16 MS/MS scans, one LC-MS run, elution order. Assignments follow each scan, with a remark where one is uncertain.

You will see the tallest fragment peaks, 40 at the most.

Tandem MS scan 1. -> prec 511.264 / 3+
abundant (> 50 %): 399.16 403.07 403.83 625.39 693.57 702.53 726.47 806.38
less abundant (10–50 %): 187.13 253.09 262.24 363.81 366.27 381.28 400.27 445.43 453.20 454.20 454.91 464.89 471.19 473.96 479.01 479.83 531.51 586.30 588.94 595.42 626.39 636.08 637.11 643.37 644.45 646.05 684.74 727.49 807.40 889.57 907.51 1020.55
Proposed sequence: KLNN(deam)DGYTLIHDK
Match confidence: 85%
Alternative assignments: KLN(deam)NDGYTLIHDK, 10%
Localization is not certain.
Formula: C67H106N18O23
Explained intensity: 76%
Source protein: Uncharacterized protein (mhp493, Q600G2)
Peak annotations for the first candidate: 625.39 (y5), 403.83 (b7++), 726.47 (y6), 702.53 (y12++), 399.16 (y3), 693.57 (b12++), 806.38 (b7), 363.81 (y6++), 646.05 (y11++), 626.39 (y5 isotope), 643.37 (b6), 473.96 (y8++), 445.43 (y7++), 464.89 (y8-H2O++), 531.51 (y9++), 907.51 (b8), 807.40 (b7 isotope), 586.30 (b5), 727.49 (y6 isotope), 588.94 (y10++), 262.24 (y2), 889.57 (y7), 471.19 (b4), 636.08 (b11++), 381.28 (y3-H2O), 644.45 (b6 isotope), 400.27 (y3 isotope), 1020.55 (b9)

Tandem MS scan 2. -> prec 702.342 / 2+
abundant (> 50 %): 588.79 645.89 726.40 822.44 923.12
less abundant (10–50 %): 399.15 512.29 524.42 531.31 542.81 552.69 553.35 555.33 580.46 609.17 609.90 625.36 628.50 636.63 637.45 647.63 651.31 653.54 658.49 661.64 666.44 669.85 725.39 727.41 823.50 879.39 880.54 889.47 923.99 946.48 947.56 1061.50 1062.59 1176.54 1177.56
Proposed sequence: LNN(deam)DGYTLIHDK
Match confidence: 98%
Formula: C61H94N16O22
Explained intensity: 45%
Source protein: Uncharacterized protein (mhp493, Q600G2)
Peak annotations: 588.79 (y10++), 645.89 (y11++), 726.40 (y6), 946.48 (y8), 1176.54 (y10), 531.31 (y9++), 399.15 (y3), 512.29 (y4), 625.36 (y5), 947.56 (y8 isotope), 1177.56 (y10 isotope), 1061.50 (y9), 1062.59 (y9 isotope), 727.41 (y6 isotope), 889.47 (y7)

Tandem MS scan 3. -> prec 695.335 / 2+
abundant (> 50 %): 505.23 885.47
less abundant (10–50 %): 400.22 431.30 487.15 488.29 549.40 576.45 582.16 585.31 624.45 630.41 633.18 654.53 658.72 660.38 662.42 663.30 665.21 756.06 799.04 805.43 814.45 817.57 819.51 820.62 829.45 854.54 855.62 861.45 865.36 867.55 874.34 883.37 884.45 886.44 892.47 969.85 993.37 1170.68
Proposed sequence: IGILTSGGDAPGMNS
Match confidence: 90%
Formula: C57H96N16O22S
Explained intensity: 47%
Source protein: ATP-dependent 6-phosphofructokinase (pfkA, Q601D3)
Peptide ends: one end was not made by the enzyme
Peak annotations: 885.47 (b10), 505.23 (y5), 867.55 (b10-H2O), 576.45 (y6), 814.45 (b9), 1170.68 (b13), 487.15 (y5-H2O), 892.47 (y10), 624.45 (b7-H2O), 805.43 (y9), 585.31 (b6), 993.37 (y11), 874.34 (y10-H2O), 886.44 (b10 isotope)

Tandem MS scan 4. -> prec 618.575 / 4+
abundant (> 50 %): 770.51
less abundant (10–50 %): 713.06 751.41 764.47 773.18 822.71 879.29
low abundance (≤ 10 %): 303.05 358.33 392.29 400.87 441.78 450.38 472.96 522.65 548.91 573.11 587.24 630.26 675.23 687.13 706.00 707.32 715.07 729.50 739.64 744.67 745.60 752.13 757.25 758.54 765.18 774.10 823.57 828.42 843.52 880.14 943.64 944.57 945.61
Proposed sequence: YGNN(deam)HQIVGDDLTVTNVEILKK
Match confidence: 45%
Alternative assignments: YGN(deam)NHQIVGDDLTVTNVEILKK, 40%; YGNNHQ(deam)IVGDDLTVTNVEILKK, 5%
Localization is not certain.
Source protein: Enolase (eno, Q601S2)
Peak annotations for the first candidate: 770.51 (y21+++), 773.18 (y14++), 751.41 (y20+++), 822.71 (y15++), 713.06 (y19+++), 879.29 (y16++), 944.57 (y8), 945.61 (y8 isotope), 828.42 (b7), 843.52 (y7), 729.50 (y6), 587.24 (b5)

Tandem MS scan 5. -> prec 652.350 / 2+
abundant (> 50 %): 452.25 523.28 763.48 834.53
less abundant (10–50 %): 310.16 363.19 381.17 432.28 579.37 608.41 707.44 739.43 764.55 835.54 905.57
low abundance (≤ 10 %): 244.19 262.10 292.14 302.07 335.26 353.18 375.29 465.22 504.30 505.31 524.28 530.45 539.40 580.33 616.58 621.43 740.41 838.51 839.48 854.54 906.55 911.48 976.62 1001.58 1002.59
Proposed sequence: EPTAAALAFGLDK
Match confidence: 99%
Formula: C59H94N14O19
Explained intensity: 82%
Source protein: Chaperone protein DnaK (dnaK, Q49539)
Peptide ends: one end was not made by the enzyme
Peak annotations: 834.53 (y8), 763.48 (y7), 523.28 (b6-H2O), 452.25 (b5-H2O), 381.17 (b4-H2O), 905.57 (y9), 579.37 (y5), 432.28 (y4), 707.44 (b8-H2O), 835.54 (y8 isotope), 310.16 (b3-H2O), 764.55 (y7 isotope), 854.54 (b9-H2O), 524.28 (b6-H2O isotope), 906.55 (y9 isotope), 539.40 (y11++), 976.62 (y10), 911.48 (b10-H2O), 375.29 (y3), 580.33 (y5 isotope), 262.10 (y2), 530.45 (y11-H2O++), 244.19 (y2-H2O)

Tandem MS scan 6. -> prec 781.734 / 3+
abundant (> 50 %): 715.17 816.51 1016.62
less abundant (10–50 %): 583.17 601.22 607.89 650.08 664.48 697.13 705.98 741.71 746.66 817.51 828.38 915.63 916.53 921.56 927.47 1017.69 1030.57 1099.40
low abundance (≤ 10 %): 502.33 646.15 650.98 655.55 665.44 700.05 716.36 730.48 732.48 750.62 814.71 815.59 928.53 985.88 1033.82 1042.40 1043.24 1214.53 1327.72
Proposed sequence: YGN(deam)NHQIVGDDLTVTNVEILK
Match confidence: 40%
Alternative assignments: YGNN(deam)HQIVGDDLTVTNVEILK, 40%; YGNNHQ(deam)IVGDDLTVTNVEILK, 15%
Localization is not certain.
Source protein: Enolase (eno, Q601S2)
Peak annotations for the first candidate: 816.51 (y7), 715.17 (b13++ or b6), 1016.62 (y9), 705.98 (b13-H2O++), 915.63 (y8), 817.51 (y7 isotope), 607.89 (b11++), 927.47 (b8), 1099.40 (b10 or b20++), 916.53 (y8 isotope), 664.48 (b12++), 1017.69 (y9 isotope), 921.56 (b17++), 828.38 (b7), 601.22 (y5), 985.88 (b18++), 1042.40 (b19++), 655.55 (b12-H2O++), 928.53 (b8 isotope), 502.33 (y4), 1214.53 (b11), 700.05 (y13-H2O++), 1327.72 (b12)

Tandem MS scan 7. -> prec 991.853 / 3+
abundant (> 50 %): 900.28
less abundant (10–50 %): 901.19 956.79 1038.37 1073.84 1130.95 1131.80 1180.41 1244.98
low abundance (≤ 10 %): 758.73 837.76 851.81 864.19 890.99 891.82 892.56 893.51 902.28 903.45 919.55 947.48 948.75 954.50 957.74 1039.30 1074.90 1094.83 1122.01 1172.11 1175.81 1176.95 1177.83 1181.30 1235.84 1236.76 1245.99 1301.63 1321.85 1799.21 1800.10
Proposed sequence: LSNGIEVN(deam)AYIPGEGHNLQEHSIVLIR
Match confidence: 35%
Alternative assignments: LSNGIEVNAYIPGEGHN(deam)LQEHSIVLIR, 10%; LSN(deam)GIEVNAYIPGEGHNLQEHSIVLIR, 10%
Localization is not certain.
Peak annotations for the first candidate: 900.28 (y16++), 1130.95 (y20++), 956.79 (y17++), 1073.84 (y19++), 1244.98 (y22++), 1180.41 (y21++), 1038.37 (y18++), 890.99 (y16-H2O++), 1321.85 (y11)

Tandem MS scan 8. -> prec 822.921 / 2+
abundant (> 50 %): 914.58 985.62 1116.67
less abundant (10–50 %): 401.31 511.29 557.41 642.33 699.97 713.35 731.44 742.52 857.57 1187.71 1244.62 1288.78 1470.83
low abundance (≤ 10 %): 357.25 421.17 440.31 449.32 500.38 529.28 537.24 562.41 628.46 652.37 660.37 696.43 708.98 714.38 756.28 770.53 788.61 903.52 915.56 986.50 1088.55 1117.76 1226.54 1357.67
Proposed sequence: N(deam)LQTAMAGDNAGVLLR
Match confidence: 98%
Formula: C68H117N21O24S
Explained intensity: 94%
Source protein: Elongation factor Tu (tuf, Q600B6)
Peak annotations: 914.58 (y9), 985.62 (y10), 1116.67 (y11), 731.44 (b7), 1244.62 (b13), 713.35 (b7-H2O), 401.31 (y3), 742.52 (y7), 857.57 (y8), 1187.71 (y12), 557.41 (y5), 511.29 (b5-H2O), 1470.83 (b15), 1288.78 (y13), 699.97 (y14-H2O++), 642.33 (b6-H2O), 660.37 (b6), 1088.55 (b11), 708.98 (y14++), 529.28 (b5), 986.50 (y10 isotope), 628.46 (y6), 915.56 (y9 isotope), 1357.67 (b14), 788.61 (b8), 1226.54 (b13-H2O), 903.52 (b9), 1117.76 (y11 isotope), 500.38 (y4), 357.25 (b3), 440.31 (b4-H2O), 770.53 (b8-H2O)

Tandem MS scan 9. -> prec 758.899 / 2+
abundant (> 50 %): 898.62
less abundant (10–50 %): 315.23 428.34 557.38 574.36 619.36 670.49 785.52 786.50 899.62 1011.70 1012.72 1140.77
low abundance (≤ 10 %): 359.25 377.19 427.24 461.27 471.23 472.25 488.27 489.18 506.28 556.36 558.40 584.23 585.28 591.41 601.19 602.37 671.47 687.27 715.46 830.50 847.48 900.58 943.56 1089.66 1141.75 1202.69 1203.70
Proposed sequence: FN(deam)NEILDIELPAK
Match confidence: 75%
Alternative assignments: FNN(deam)EILDIELPAK, 20%
Localization is not certain.
Source protein: Elongation factor P (efp, Q600M5)
Peak annotations for the first candidate: 898.62 (y8), 899.62 (y8 isotope), 785.52 (y7), 1011.70 (y9), 670.49 (y6), 315.23 (y3), 1012.72 (y9 isotope), 557.38 (y5), 786.50 (y7 isotope), 428.34 (y4), 1140.77 (y10), 619.36 (b5), 1202.69 (b10), 671.47 (y6 isotope), 602.37 (b5-NH3), 1141.75 (y10 isotope), 377.19 (b3), 506.28 (b4), 1089.66 (b9), 1203.70 (b10 isotope), 715.46 (b6-NH3), 591.41 (a5), 488.27 (b4-H2O), 359.25 (b3-H2O), 601.19 (b5-H2O), 558.40 (y5 isotope), 847.48 (b7), 830.50 (b7-NH3), 943.56 (b8-NH3)

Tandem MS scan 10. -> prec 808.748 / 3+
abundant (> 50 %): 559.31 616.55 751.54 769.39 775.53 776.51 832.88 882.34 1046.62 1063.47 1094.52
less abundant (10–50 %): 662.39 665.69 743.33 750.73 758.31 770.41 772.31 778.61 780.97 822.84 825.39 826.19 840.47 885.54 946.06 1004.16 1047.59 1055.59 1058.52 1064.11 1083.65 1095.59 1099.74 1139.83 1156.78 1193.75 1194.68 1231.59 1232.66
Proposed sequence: SVITSC(cam)LYGLVGQN(deam)GVIESGEIK
Match confidence: 85%
Formula: C105H174N26O37S
Explained intensity: 30%
Source protein: Oligopeptide transport system permease protein (oppD, Q601N5)
Peak annotations: 775.53 (y7), 882.34 (b17++), 1046.62 (y10), 616.55 (y12++), 662.39 (y6), 1139.83 (b22++), 825.39 (b16++), 1047.59 (y10 isotope), 1193.75 (b11), 1231.59 (y12), 1232.66 (y12 isotope)

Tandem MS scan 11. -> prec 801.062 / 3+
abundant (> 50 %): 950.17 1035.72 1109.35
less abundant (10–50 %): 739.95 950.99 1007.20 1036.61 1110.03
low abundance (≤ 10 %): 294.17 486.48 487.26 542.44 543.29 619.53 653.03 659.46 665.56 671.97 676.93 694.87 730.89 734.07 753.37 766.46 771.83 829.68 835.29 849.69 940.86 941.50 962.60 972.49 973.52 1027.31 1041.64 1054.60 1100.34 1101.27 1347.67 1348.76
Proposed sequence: ALFGNPDILIMDEPTN(deam)HLDFK
Match confidence: 90%
Formula: C109H165N25O34S
Explained intensity: 69%
Source protein: ABC transporter ATP binding protein (mhp171, Q601N1)
Peak annotations: 1109.35 (y19++), 950.17 (y16++), 1035.72 (y18++), 739.95 (y19+++), 1007.20 (y17++), 972.49 (y8), 1054.60 (b10), 941.50 (b9), 1347.67 (y11), 294.17 (y2), 1348.76 (y11 isotope), 659.46 (y5), 730.89 (y12++), 973.52 (y8 isotope)

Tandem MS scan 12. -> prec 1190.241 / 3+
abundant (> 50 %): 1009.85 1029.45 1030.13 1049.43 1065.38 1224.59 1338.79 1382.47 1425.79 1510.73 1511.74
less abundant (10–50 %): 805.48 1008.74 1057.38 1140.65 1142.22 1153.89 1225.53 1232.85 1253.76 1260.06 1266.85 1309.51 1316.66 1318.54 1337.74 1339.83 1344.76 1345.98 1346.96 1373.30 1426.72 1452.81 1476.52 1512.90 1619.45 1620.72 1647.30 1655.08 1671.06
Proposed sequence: KSGFETQVGDEGGFAPNFNSHEQALDFLVDAIK with an M+1 precursor
Match confidence: 80%
Alternative assignments: KSGFETQ(deam)VGDEGGFAPNFNSHEQALDFLVDAIK, 5%
A deamidated peptide is hard to tell from a heavier isotope of the unmodified one.
Source protein: Enolase (eno, Q601S2)
Peak annotations for the first candidate: 1065.38 (y19++), 1382.47 (b26++), 1049.43 (b10), 1029.45 (y18++), 1260.06 (y23++), 1232.85 (y11 or b23++), 1619.45 (b30++), 1655.08 (b31++), 1345.98 (y25++), 805.48 (y7), 1008.74 (b28+++)

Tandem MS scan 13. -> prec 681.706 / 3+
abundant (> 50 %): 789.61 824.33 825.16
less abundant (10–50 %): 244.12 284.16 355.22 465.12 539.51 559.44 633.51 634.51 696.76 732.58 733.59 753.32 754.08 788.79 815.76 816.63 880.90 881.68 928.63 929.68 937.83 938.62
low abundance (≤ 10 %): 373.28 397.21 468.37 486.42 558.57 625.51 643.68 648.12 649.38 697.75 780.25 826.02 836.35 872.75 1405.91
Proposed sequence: GLLIAAINDPDPVVFLEPK with a sodium ion in place of a proton (+21.982 Da); the site is not settled
Match confidence: 90%
Source protein: Pyruvate dehydrogenase (Lipoamide) e1-beta chain (pdhB, Q601D8)
Peak annotations: 824.33 (y15++), 788.79 (y14++), 880.90 (y16++), 633.51 (y5), 928.63 (y8), 753.32 (y13++), 929.68 (y8 isotope), 732.58 (y6), 284.16 (b3), 465.12 (y8++), 539.51 (b6), 355.22 (y3-H2O), 696.76 (y12++), 244.12 (y2), 397.21 (b4), 836.35 (b16++), 373.28 (y3), 558.57 (b11++), 486.42 (y4)

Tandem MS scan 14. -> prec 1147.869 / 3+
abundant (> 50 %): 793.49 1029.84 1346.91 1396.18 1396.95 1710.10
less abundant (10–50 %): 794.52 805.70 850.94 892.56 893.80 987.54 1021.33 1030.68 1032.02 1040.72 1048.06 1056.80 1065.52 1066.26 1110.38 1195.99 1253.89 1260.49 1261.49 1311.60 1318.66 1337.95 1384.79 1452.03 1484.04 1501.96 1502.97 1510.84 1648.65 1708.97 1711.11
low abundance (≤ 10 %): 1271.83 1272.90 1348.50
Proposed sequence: SGFETQVGDEGGFAPNFN(deam)SHEQALDFLVDAIK with an M+1 precursor
Match confidence: 80%
Alternative assignments: SGFETQVGDEGGFAPN(deam)FNSHEQALDFLVDAIK with an M+1 precursor, 10%
Source protein: Enolase (eno, Q601S2)
Peak annotations for the first candidate: 1346.91 (y25++), 1029.84 (y18++), 1396.18 (y26++), 793.49 (y14++), 1065.52 (y19++), 1260.49 (y23++), 1510.84 (y28++), 1311.60 (b13), 1501.96 (y28-H2O++), 1040.72 (b20++), 850.94 (y15++), 1648.65 (y30++), 805.70 (y7)

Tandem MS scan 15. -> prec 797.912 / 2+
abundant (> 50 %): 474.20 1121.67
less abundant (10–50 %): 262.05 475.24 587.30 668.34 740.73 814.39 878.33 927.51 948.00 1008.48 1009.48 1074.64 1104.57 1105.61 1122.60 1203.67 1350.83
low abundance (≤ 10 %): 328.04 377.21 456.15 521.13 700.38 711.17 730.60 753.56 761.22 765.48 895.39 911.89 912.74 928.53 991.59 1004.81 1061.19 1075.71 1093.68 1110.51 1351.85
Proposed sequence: PFFEFINLIPDDK
Match confidence: 99%
Formula: C78H111N15O21
Explained intensity: 83%
Source protein: P146 adhesin like-protein, p97 paralog (p146, Q5ZZM3)
Peak annotations: 474.20 (y4), 1121.67 (b9), 1008.48 (b8), 1122.60 (b9 isotope), 1104.57 (b9-NH3), 814.39 (y7), 587.30 (y5), 927.51 (y8), 1350.83 (y11), 1105.61 (b9-NH3 isotope), 1009.48 (b8 isotope), 1074.64 (y9), 668.34 (b5), 878.33 (b7-NH3), 262.05 (y2), 475.24 (y4 isotope), 1203.67 (y10), 521.13 (b4), 991.59 (b8-NH3), 895.39 (b7), 1351.85 (y11 isotope), 700.38 (y6), 456.15 (y4-H2O), 928.53 (y8 isotope), 1075.71 (y9 isotope), 1093.68 (a9), 377.21 (y3)

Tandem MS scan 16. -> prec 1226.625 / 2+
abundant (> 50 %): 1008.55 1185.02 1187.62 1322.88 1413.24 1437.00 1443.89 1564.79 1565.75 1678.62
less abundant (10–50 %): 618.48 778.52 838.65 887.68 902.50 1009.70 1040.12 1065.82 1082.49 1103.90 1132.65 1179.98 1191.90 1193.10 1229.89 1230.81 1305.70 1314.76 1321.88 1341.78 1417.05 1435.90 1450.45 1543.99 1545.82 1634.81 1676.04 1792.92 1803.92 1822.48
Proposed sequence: VVANFENLENVTITEMAAAMVGK with an M+1 precursor
Match confidence: 65%
Alternative assignments: VVANFENLEN(deam)VTITEMAAAMVGK, 20%
A deamidated peptide is hard to tell from a heavier isotope of the unmodified one.
Source protein: Sugar ABC transporter ATP-binding protein (mglA, Q5ZZT3)
Peak annotations for the first candidate: 1008.55 (y10), 1564.79 (y15), 1565.75 (y15 isotope), 1443.89 (b13), 887.68 (b8), 1435.90 (y14), 778.52 (y8), 1229.89 (b11), 1321.88 (y13), 1009.70 (y10 isotope), 1230.81 (b11 isotope)

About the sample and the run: The study covers Mesomycoplasma hyopneumoniae 232 and Mycoplasma feriruminatoris. Conditions of this sample: strain: 232; material: cells; medium: Hayflick medium without glucose with 0.5% sodium pyruvate; time: 48 h growth. The enzyme used for digestion was trypsin. Precursors were fragmented using CID; instrument: LTQ Orbitrap Velos. Fragment m/z values are accurate only to about 0.5.